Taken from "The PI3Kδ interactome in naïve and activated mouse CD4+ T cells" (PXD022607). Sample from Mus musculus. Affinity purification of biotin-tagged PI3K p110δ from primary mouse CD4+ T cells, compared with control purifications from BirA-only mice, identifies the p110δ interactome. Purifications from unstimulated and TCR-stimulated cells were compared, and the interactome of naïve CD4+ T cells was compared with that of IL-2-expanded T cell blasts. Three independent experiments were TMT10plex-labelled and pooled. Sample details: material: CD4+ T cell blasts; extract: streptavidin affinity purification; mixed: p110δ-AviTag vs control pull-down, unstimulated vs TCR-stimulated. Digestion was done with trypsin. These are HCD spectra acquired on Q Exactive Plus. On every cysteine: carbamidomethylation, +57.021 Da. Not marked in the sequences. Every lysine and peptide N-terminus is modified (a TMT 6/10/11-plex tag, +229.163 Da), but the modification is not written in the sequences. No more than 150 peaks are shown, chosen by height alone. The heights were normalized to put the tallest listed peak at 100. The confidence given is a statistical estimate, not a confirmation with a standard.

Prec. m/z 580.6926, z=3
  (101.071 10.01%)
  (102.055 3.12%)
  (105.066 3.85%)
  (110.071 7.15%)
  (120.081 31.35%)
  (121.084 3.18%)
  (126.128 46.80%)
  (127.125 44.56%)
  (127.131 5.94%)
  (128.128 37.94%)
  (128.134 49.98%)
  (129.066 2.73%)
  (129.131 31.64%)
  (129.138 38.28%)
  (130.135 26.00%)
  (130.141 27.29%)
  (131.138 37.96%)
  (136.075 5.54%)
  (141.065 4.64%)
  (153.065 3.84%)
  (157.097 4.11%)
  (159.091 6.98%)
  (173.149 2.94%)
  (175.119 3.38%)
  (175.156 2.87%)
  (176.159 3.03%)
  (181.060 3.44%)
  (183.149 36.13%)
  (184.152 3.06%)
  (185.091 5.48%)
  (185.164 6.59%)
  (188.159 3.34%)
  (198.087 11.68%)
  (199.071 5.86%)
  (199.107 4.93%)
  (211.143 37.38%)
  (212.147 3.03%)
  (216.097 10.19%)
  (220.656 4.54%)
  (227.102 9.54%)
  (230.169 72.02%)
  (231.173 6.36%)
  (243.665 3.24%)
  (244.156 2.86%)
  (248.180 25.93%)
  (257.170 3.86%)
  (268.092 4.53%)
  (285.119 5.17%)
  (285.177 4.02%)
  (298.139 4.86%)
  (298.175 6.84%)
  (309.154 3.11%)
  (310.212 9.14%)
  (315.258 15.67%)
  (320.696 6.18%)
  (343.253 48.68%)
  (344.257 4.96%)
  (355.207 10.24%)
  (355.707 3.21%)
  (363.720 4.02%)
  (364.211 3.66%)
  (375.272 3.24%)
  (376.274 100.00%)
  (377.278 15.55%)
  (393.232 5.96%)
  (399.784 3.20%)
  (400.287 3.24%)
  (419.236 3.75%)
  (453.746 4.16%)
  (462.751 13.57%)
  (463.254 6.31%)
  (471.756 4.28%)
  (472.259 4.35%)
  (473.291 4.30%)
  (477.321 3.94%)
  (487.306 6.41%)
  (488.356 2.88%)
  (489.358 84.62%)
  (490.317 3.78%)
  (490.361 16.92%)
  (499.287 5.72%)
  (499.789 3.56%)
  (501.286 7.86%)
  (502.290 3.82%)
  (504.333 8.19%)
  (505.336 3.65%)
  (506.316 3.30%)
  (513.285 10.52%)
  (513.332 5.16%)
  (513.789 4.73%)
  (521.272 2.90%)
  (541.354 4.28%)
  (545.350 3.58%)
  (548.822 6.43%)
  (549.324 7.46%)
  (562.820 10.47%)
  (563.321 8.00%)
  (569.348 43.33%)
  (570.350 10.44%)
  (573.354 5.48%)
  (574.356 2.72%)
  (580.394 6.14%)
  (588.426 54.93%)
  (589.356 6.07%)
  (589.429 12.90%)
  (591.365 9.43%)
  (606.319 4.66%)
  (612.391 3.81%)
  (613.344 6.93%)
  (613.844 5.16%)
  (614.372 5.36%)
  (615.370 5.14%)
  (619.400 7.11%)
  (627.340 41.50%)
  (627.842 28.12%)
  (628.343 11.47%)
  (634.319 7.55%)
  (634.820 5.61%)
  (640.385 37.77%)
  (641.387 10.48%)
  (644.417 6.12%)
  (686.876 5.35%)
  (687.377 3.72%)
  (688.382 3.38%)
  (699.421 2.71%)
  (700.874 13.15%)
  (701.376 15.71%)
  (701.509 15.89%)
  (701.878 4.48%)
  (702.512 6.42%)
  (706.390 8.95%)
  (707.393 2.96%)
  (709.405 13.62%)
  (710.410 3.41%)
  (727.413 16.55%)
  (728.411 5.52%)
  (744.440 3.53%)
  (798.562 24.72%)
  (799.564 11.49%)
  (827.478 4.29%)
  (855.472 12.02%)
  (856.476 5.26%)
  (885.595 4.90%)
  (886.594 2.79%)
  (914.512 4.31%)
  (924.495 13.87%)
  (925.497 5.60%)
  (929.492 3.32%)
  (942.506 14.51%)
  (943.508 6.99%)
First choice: LPEASQSPLVLK - 0.99
Elemental formula: C74[13C]8H140N16[15N]2O22 | Theoretical neutral mass: 1739.0599 Da | Matched intensity: 68% | Protein: Metastasis-associated protein MTA1 (Mta1, Q8K4B0) | Organism: Mus musculus
Ion assignments: 101.071 immonium Q, 102.055 immonium E, 126.128 reporter, 127.125 reporter, 127.131 reporter, 128.128 reporter, 128.134 reporter, 129.131 reporter, 129.138 reporter, 130.135 reporter, 130.141 reporter, 131.138 reporter, 157.097 internal SP-CO, 183.149 internal PL-CO, 184.152 internal PL-CO isotope, 185.091 internal SP, 198.087 internal SQ-H2O, 199.107 internal PE-CO, 211.143 internal PL, 212.147 internal PL isotope, 216.097 internal SQ, 227.102 internal PE, 230.169 cleaved tag, 231.173 cleaved tag isotope, 298.139 internal PEA, 298.175 internal SPL, 310.212 internal PLV, 315.258 a1, 343.253 b1, 344.257 b1 isotope, 376.274 y1, 377.278 y1 isotope, 399.784 y5++, 400.287 y5++ isotope, 489.358 y2, 490.361 y2 isotope, 541.354 a3, 569.348 b3, 570.350 b3 isotope, 588.426 y3, 589.429 y3 isotope, 612.391 a4, 640.385 b4, 641.387 b4 isotope, 699.421 a5, 701.509 y4, 702.512 y4 isotope, 709.405 b5-H2O, 710.410 b5-H2O isotope, 727.413 b5, 728.411 b5 isotope, 798.562 y5, 799.564 y5 isotope, 827.478 a6, 855.472 b6, 856.476 b6 isotope, 885.595 y6, 886.594 y6 isotope, 914.512 a7, 924.495 b7-H2O, 925.497 b7-H2O isotope, 942.506 b7, 943.508 b7 isotope